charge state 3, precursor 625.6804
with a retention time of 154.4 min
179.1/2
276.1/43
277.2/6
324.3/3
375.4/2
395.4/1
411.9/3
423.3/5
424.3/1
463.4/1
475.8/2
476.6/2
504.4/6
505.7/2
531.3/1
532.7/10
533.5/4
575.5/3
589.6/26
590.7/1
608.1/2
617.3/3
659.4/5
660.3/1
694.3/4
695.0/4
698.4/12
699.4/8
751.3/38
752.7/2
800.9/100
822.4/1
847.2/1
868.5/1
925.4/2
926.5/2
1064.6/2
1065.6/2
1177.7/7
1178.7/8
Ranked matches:
1. (tmt)-TTVQYQGGLPLLVPC(cam) (0.99)
Modifications: a TMT 6/10/11-plex tag on the N-terminus and carbamidomethylation on C15 | Molecular formula: C82[13C]4H140N19[15N]O24S | Share of listed intensity explained: 80% | Backbone bonds with an ion: 11 of 14 | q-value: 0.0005 | Protein's organism: Paratrimastix pyriformis | Measured neutral mass: 1874.019 Da | Peptide ends: one end was not made by the enzyme | Order not fixed by the main ion series: T1-V3, P10-L11
Marked peaks: y1 = 179.1, y2 = 276.1, y3 = 375.4, b5(2+) = 411.9, b6(2+) = 475.8, b7(2+) = 504.4, b3 = 531.3, b8(2+) = 532.7, b9(2+) = 589.6, b4 = 659.4, b4+i = 660.3, b11(2+) = 694.3, y6 = 698.4, b12(2+) = 751.3, b13(2+) = 800.9, b8 = 1064.6, b8+i = 1065.6, b9 = 1177.7

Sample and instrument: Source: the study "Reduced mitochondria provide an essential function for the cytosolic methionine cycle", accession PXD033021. The material is from Paratrimastix pyriformis. Recorded for this sample: material: cells; tmt channels: differential centrifugation subcellular fractions (LOPIT). The peptides result from digestion with trypsin. Mass spectrometer Orbitrap Fusion, fragmentation CID. Fragment tolerance: 0.5 m/z.